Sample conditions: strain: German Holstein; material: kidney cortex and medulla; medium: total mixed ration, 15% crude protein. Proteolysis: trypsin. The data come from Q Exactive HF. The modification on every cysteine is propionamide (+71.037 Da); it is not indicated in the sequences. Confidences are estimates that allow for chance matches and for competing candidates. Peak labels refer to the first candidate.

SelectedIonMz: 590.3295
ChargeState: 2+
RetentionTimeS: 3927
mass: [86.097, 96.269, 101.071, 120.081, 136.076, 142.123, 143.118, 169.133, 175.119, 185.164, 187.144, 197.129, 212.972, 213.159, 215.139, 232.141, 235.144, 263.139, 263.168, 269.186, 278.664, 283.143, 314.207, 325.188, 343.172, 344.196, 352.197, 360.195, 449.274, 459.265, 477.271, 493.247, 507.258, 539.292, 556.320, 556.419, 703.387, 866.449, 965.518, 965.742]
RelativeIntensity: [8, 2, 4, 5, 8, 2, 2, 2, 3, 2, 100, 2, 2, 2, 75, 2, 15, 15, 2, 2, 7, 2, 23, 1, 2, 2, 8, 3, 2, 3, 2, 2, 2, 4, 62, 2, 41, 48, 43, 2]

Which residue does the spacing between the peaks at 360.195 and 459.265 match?
The interval measures 99.070 and matches valine (V), residue mass 99.068.

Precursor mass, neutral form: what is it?
1178.644 Da, found by subtracting 1.00728 from the m/z and multiplying the difference by 2.

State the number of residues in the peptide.
Residues: 10.

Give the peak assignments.
175.119 = y1 +R, 232.141 = y2 +G, 360.195 = y3 +Q, 459.265 = y4 +V, 556.320 = y5 +P, 278.664 = y5++, 703.387 = y6 +F, 352.197 = y6++, 866.449 = y7 +Y, 965.518 = y8 +V, 215.139 = b2 +TI, 314.207 = b3 +V, 477.271 = b4 +Y, 343.172 = y3-NH3, 539.292 = y5-NH3, 197.129 = b2-H2O, 187.144 = a2, 449.274 = a4, 185.164 = internal IV-CO, 213.159 = internal IV, 235.144 = internal VY-CO, 263.139 = internal VY, 325.188 = internal PVQ, 344.196 = internal FPV, 507.258 = internal VYFP, 86.097 = Imm-L/I, 101.071 = Imm-Q, 120.081 = Imm-F, 136.076 = Imm-Y

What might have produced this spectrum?
TIVYFPVQGR
Estimated probability: 99%